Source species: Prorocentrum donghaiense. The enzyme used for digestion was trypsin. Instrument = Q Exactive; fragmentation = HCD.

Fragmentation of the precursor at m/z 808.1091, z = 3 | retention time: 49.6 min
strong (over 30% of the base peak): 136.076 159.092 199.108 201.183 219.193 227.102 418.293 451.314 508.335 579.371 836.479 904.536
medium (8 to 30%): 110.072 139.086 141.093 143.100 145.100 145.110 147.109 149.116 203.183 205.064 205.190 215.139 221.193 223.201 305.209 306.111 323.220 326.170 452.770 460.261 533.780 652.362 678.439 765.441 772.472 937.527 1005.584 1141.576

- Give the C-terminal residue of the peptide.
  Lysine, K.

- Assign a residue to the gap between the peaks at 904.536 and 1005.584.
  The gap amounts to 101.048; the matching residue is threonine (T) at residue mass 101.048.

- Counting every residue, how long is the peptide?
  17 residues in total.

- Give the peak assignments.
  451.314 = y1 +K[+304.2054]; 508.335 = y2 +G; 579.371 = y3 +A; 678.439 = y4 +V; 904.536 = y6 +PE; 452.770 = y6 2+; 1005.584 = y7 +T; 418.293 = b1 +[+304.2054]-I; 652.362 = b3 +SM[+15.9949]; 765.441 = b4 +L; 836.479 = b5 +A; 937.527 = b6 +T; 1141.576 = b8 +M[+15.9949]G; 199.108 = internal TP; 205.064 = internal M[+15.9949]G; 215.139 = internal IT; 227.102 = internal PE; 306.111 = internal TM[+15.9949]G; 326.170 = internal PEV; 136.076 = imm Y; 305.209 = tag ion

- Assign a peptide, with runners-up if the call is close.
  [+304.2054]-ISM[+15.9949]LATM[+15.9949]GYITPEVAGK[+304.2054]
Confidence: 99%
Also possible: none found

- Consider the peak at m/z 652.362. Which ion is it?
  The peak at m/z 652.362 is b3: the first 3 residues (ISM), charge 1+.